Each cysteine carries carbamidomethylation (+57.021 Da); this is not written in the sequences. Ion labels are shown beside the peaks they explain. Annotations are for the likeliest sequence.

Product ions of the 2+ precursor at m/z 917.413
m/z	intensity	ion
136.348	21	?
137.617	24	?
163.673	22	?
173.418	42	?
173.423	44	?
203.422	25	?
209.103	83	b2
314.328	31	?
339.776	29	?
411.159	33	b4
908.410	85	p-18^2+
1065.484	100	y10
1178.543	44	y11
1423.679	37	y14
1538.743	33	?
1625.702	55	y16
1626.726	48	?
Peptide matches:
- HASDASSISGSSNTEEVR (60%)

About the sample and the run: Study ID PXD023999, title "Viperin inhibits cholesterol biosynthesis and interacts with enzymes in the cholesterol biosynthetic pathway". Sample species: Homo sapiens. Recorded for this sample: strain: HEK293T; material: cells; genotype: 3x-FLAG empty vector; treatment: anti-FLAG pull-down; extract: anti-FLAG immunoprecipitation. Digestion protease: trypsin. Tandem mass spectra were obtained on Orbitrap Fusion by means of HCD fragmentation.